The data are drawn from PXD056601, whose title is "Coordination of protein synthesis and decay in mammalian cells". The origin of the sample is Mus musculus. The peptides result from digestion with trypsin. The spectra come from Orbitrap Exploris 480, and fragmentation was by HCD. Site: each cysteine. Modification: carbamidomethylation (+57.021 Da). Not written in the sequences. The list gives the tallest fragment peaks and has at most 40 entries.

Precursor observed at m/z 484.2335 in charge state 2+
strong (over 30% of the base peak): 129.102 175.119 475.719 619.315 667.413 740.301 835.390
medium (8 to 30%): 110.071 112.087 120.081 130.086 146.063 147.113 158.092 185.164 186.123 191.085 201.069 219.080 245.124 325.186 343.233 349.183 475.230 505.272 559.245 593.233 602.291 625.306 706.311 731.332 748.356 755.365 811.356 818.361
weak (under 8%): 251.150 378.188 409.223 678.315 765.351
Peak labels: 175.119 y1 +R, 409.223 y3 +FS, 811.356 y7, 559.245 b5, 706.311 b6 +F, 158.092 y1-17, 245.124 y2-17, 678.315 a6, 475.230 parent-18^2, 475.719 parent-17^2, 112.087 imm. R-17, 120.081 imm. F
First choice: RGESEFSR - 99%
Formula: C39H62N14O15
Theoretical neutral mass: 966.4519 Da
Explained intensity: 29%
Cleavages seen: 4 of 7
Protein: DNA repair protein SWI5 homolog (Swi5, A0A0A0MQ99)
Order not fixed by the main ion series: G2-E5